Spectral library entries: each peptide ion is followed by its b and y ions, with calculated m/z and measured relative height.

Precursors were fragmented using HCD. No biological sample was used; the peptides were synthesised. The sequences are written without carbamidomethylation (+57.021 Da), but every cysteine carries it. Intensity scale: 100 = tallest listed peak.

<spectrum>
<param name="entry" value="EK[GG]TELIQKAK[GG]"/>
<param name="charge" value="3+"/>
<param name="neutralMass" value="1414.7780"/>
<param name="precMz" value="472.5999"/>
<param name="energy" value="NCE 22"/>
<mz_array>588.346 715.362 460.288 351.219 701.430 414.727 294.677 332.193 602.278 828.446 261.156 358.185 372.188 407.761 522.806 578.322 478.756 814.515 956.505 643.875</mz_array>
<intensity_array>100 74 27 19 19 13 12 10 10 10 7 7 5 5 5 5 3 3 2 1</intensity_array>
<ann>"y4" "b5" "y3" "y5^2" "y5" "b6^2" "y4^2" "y2" "b4" "b6" "y1" "b5^2" "b2" "y6^2" "y8^2" "b9^2" "b7^2" "y6" "b7" "y9^2"</ann>
</spectrum>

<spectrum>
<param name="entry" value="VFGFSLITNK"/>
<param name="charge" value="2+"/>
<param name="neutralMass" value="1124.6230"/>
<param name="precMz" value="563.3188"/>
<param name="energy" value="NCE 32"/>
<mz_array>879.493 362.203 247.144 675.404 304.166 475.287 1026.562 261.156 822.472 588.372 147.113 513.785 411.740</mz_array>
<intensity_array>100 59 54 33 28 24 24 20 13 12 6 4 3</intensity_array>
<ann>"y8" "y3" "b2" "y6" "b3" "y4" "y9" "y2" "y7" "y5" "y1" "y9^2" "y7^2"</ann>
</spectrum>

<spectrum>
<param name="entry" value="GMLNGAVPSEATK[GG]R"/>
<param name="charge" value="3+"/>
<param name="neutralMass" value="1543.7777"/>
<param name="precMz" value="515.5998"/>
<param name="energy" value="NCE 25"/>
<mz_array>902.469 451.738 189.069 589.342 501.272 518.305 805.416 565.302 678.865 622.323 302.153 718.384 1001.537 417.257 643.323 175.119 295.174 416.196 544.255 1129.596 536.791</mz_array>
<intensity_array>100 86 21 16 14 13 12 11 11 10 9 8 6 4 3 2 2 2 2 2 1</intensity_array>
<ann>"y7" "y7^2" "b2" "y4" "y8^2" "y3" "y6" "y10^2" "y12^2" "y11^2" "b3" "y5" "y8" "y2" "b7" "y1" "y4^2" "b4" "b6" "y10" "y9^2"</ann>
</spectrum>

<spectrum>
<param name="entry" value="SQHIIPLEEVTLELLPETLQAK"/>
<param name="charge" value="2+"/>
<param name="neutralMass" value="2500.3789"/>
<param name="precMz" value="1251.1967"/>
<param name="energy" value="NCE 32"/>
<mz_array>466.241 353.157 579.325 786.436 1923.068 899.520 1141.646 1715.958 1012.604 1146.615 1355.778 1602.874 560.340 1489.790 218.150 745.398 1142.625 1454.846 459.293 789.462 1143.651 1360.747 1583.889 1047.547</mz_array>
<intensity_array>100 73 69 65 40 11 10 8 7 7 7 7 6 5 4 4 4 4 3 3 3 3 3 2</intensity_array>
<ann>"b4" "b3" "b5" "y7" "y17" "y8" "y10" "b15" "y9" "b10" "y12" "b14" "y5" "b13" "y2" "b13^2" "b20^2" "y13" "y4" "b7" "y20^2" "b12" "y14" "b9"</ann>
</spectrum>

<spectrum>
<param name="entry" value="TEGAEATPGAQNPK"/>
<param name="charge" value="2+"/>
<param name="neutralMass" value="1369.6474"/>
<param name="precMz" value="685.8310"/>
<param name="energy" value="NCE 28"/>
<mz_array>711.378 812.426 883.463 1012.506 231.098 1140.564 288.119 359.156 488.199 660.284 559.236 244.166 358.208 614.326 1083.543 356.193 486.267 557.304 570.786</mz_array>
<intensity_array>100 33 28 18 17 16 14 13 9 9 6 5 4 4 3 2 2 1 1</intensity_array>
<ann>"y7" "y8" "y9" "y10" "b2" "y12" "b3" "b4" "b5" "b7" "b6" "y2" "y3" "y6" "y11" "y7^2" "y4" "y5" "y12^2"</ann>
</spectrum>

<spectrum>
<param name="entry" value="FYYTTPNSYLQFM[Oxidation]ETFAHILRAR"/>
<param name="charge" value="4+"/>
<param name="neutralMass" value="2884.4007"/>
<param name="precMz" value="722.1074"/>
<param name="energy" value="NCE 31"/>
<mz_array>818.425 754.396 311.139 874.967 680.861 607.344 1105.562 737.377 542.822 1000.015 1057.036 956.499 474.202 676.298 175.119 492.299 771.060 503.266 974.425 1156.086 418.764 246.156 583.647 773.350 887.393 1137.489</mz_array>
<intensity_array>100 86 79 65 47 41 38 36 30 29 27 23 14 12 9 9 9 8 8 6 5 3 3 3 3 3</intensity_array>
<ann>"y13^2" "y12^2" "b2" "y14^2" "y11^2" "y10^2" "y18^2" "y18^3" "y9^2" "y16^2" "y17^2" "y15^2" "b3" "b5" "y1" "y8^2" "y19^3" "y12^3" "b8" "y19^2" "y7^2" "y2" "y14^3" "b6" "b7" "b9"</ann>
</spectrum>

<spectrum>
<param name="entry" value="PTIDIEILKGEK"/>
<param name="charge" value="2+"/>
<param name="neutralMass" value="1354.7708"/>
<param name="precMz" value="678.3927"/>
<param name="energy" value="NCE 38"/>
<mz_array>199.108 427.219 461.272 1044.594 333.177 574.356 147.113 816.483 929.567 1157.678 687.440 669.345 1258.725 312.192 540.303 512.308 782.429 522.800 579.342 276.155</mz_array>
<intensity_array>100 71 63 56 54 53 41 40 33 31 30 17 16 10 10 7 5 4 4 2</intensity_array>
<ann>"b2" "b4" "y4" "y9" "y3" "y5" "y1" "y7" "y8" "y10" "y6" "b6" "y11" "b3" "b5" "b9^2" "b7" "y9^2" "y10^2" "y2"</ann>
</spectrum>